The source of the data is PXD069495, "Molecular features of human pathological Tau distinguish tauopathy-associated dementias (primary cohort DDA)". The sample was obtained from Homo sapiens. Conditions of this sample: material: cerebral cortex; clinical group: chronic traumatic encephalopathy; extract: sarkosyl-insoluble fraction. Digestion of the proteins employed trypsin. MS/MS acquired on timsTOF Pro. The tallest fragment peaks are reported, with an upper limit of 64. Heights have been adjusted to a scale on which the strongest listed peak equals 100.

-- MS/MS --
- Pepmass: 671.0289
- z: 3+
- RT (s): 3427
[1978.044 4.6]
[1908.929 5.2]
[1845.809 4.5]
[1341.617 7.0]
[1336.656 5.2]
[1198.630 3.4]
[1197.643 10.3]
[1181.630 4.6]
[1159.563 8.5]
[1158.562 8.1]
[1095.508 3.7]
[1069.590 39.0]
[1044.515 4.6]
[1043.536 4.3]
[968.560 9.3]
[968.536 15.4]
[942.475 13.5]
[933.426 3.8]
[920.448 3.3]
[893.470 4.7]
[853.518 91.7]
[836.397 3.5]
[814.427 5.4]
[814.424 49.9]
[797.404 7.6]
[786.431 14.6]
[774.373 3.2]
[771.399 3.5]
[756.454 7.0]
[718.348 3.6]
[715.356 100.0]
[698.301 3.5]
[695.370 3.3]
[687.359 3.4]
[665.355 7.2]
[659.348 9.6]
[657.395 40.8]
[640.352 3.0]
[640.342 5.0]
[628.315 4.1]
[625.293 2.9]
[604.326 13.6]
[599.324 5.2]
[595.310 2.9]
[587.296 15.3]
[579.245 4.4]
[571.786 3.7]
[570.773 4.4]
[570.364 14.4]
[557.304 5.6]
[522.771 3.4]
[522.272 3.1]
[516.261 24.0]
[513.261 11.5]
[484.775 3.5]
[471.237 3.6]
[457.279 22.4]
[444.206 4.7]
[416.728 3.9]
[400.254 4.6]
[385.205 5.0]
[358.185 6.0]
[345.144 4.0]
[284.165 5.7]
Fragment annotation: {"y4": 400.25, "y5 +G": 457.28, "y6 +I": 570.36, "y7 +S": 657.40, "y8 +V": 756.45, "y9 +P": 853.52, "y10 +D": 968.54, "y10(2+)": 484.78, "y11 +T": 1069.59, "y12 +Q": 1197.64, "y12(2+)": 599.32, "b4": 516.26, "b5 +A": 587.30, "b6 +Q": 715.36, "b6(2+)": 358.19, "b7 +V": 814.42, "b8 +Q": 942.48, "b9 +T": 1043.54, "b9(2+)": 522.27, "b10 +D": 1158.56, "b11(2+) +P": 628.32, "y13-17(2+)": 640.35, "b7-17": 797.40, "b9-18(2+)": 513.26, "b10-18(2+)": 570.77, "b12-18": 1336.66, "a6": 687.36, "a7": 786.43, "precursor-17(3+)": 665.36, "int VQTD": 444.21, "b9(2+) isotope": 522.77, "b10 isotope": 1159.56}
Possible peptides: {"RMLDAQVQTDPVSIGPVGK": 0.99}
PTMs: none
Elemental formula: C86H147N25O28S
Calculated mass: 2010.0568 Da
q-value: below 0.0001